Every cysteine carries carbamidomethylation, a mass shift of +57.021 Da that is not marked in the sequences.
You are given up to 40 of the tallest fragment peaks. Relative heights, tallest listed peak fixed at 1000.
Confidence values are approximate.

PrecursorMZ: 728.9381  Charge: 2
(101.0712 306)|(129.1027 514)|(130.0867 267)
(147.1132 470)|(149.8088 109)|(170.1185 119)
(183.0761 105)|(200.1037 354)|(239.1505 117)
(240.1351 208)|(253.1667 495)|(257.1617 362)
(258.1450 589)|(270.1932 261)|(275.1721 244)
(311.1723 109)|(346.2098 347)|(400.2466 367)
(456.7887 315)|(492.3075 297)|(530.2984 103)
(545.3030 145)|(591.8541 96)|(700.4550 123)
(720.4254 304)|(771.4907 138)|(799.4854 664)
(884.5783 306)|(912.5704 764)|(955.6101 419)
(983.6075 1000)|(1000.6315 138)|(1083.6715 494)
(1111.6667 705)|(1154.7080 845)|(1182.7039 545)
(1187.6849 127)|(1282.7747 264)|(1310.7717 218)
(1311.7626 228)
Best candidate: LRPK(hib)FALAQAQK (0.85)
PTMs: hydroxyisobutyrylation on K4
Chemical formula: C67H113N19O17
Calculated monoisotopic mass: 1455.8562 Da
Precursor mass error: +3.7 ppm
Explained intensity: 91%
Fragment matches: [(101.07, "immonium Q"), (129.10, "y1-18"), (130.09, "y1-17"), (147.11, "y1"), (200.10, "int. AQ"), (253.17, "b2-17"), (257.16, "y2-18"), (258.15, "y2-17"), (270.19, "b2"), (275.17, "y2"), (346.21, "y3"), (400.25, "b6(2+)"), (456.79, "b7(2+)"), (492.31, "b8(2+)"), (530.30, "int. PK(hib)FA"), (545.30, "y5"), (591.85, "b10(2+)"), (720.43, "precursor-17(2+)"), (771.49, "a6"), (799.49, "b6"), (884.58, "a7"), (912.57, "b7"), (955.61, "a8"), (983.61, "b8"), (1083.67, "a9"), (1111.67, "b9"), (1154.71, "a10"), (1182.70, "b10"), (1187.68, "y10"), (1282.77, "a11"), (1310.77, "b11")]

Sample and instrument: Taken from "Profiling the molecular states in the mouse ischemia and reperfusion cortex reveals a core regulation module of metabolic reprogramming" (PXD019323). Taxon: Mus musculus. Protein cleavage by trypsin. Note that the data were acquired on Q Exactive Plus with HCD fragmentation.